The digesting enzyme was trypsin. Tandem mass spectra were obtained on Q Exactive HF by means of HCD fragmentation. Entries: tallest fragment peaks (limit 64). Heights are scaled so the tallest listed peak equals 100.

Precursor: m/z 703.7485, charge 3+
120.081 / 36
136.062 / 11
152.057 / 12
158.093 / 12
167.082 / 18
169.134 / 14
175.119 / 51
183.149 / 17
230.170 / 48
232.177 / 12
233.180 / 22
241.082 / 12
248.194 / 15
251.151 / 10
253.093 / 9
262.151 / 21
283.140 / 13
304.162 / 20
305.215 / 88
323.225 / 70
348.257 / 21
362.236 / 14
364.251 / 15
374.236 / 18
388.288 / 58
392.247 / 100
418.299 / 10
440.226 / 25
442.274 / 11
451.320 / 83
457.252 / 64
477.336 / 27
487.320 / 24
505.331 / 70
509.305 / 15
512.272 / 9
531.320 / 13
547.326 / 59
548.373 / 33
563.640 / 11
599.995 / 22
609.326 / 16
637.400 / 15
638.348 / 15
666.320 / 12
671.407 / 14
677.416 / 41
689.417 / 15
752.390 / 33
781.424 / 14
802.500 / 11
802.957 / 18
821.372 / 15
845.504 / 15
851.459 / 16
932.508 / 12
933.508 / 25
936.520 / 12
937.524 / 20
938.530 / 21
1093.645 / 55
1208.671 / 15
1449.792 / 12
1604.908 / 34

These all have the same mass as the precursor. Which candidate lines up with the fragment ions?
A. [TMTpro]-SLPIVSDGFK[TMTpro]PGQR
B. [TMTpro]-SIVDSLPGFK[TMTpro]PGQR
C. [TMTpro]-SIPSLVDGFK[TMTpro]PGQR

Result: C, [TMTpro]-SIPSLVDGFK[TMTpro]PGQR.

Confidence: confident
Fragment assignments:
immonium F 120.081
y(1)-NH3 158.093
y(1) 175.119
internal-PGQ 283.140
cleaved tag 305.215
a(1) 364.251
b(1) 392.247
y(4)-NH3 440.226
y(4) 457.252
a(2) 477.336
b(2)-H2O 487.320
b(2) 505.331
internal-PSLVD 512.272
y(7)^2+ 547.326
internal-GFK[TMTpro] 637.400
b(4)-H2O 671.407
b(4) 689.417
b(5) 802.500
y(12)^2+ 802.957
y(7) 1093.645
y(8) 1208.671
y(12) 1604.908